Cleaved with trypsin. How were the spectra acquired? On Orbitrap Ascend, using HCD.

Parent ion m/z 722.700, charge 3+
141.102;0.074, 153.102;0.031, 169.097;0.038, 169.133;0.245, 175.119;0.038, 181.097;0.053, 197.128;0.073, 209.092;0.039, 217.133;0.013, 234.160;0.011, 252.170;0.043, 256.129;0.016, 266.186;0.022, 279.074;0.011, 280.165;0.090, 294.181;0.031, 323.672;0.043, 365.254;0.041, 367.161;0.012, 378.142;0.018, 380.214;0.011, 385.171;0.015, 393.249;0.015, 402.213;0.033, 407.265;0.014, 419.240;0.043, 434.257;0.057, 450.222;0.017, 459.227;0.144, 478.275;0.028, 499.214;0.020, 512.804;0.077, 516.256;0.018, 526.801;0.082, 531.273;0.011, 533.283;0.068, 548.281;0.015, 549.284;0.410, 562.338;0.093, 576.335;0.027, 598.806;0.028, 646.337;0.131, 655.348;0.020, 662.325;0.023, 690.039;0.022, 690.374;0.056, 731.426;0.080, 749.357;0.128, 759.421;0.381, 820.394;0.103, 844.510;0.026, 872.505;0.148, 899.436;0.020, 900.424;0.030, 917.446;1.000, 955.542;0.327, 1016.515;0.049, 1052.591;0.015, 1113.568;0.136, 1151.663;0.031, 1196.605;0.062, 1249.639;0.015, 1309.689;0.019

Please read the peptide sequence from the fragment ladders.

In neutral form, the 3+ precursor at m/z 722.700 has a mass of 2165.078 Da.

y series, reading in from the C-terminus, initial value water plus a proton (19.018):
y1 175.119: +156.101 = R
y3 419.240: +244.121 = tentatively F + P, or L/I + M, order unknown
y4 533.283: +114.043 = N
y5 662.325: +129.042 = E
y6 749.357: +87.032 = S
y7 820.394: +71.037 = A
y8 917.446: +97.052 = P
y9 1016.515: +99.069 = V
y10 1113.568: +97.053 = P
Last y ion to MH+: 1052.52 = a gap (residues unknown)

The b ions, taken from the N-terminus, build up from a proton (1.007):
b1 434.257: +433.250 = E with the terminal +304.21
b2 549.284: +115.027 = D
b3 646.337: +97.053 = P
b4 759.421: +113.084 = L/I
b5 872.505: +113.084 = L/I
b 1249.639: +377.134 = a gap (residues unknown)

The complement of y 1113.568 lies 181.02 from b 872.505: T(+79.97)

Sequence with mass gaps: [+304.2071]-EDPLLT[+79.9663]PVPASEN[244.121]R. L = Leu or Ile.

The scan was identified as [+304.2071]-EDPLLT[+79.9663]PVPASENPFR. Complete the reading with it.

244.121: PF, 244.121 by calculation
Its calculated mass is 2165.073 Da, and the precursor gives 2165.078.

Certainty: 99%
Fragment ions:
* 175.119 = y(1)
* 419.240 = y(3)
* 533.283 = y(4)
* 662.325 = y(5)
* 749.357 = y(6)
* 820.394 = y(7)
* 917.446 = y(8)
* 459.227 = y(8)(2+)
* 1016.515 = y(9)
* 1113.568 = y(10)
* 434.257 = b(1)
* 549.284 = b(2)
* 646.337 = b(3)
* 759.421 = b(4)
* 872.505 = b(5)
* 1249.639 = b(8)
* 402.213 = y(3)-17
* 516.256 = y(4)-17
* 899.436 = y(8)-18
* 900.424 = y(8)-17
* 450.222 = y(8)-18(2+)
* 548.281 = y(10)-18(2+)
* 1196.605 = y(11)-98
* 598.806 = y(11)-98(2+)
* 1309.689 = y(12)-98
* 655.348 = y(12)-98(2+)
* 531.273 = b(2)-18
* 955.542 = b(6)-98
* 1052.591 = b(7)-98
* 1151.663 = b(8)-98
* 731.426 = a(4)
* 844.510 = a(5)
* 690.039 = p-98(3+)
* 141.102 = internal PA-28
* 169.097 = internal PA
* 169.133 = internal PV-28
* 197.128 = internal PV
* 256.129 = internal PAS
* 279.074 = internal T[+79.9663]P
* 294.181 = internal PVP
* 378.142 = internal T[+79.9663]PV
* 385.171 = internal PASE
* 499.214 = internal PASEN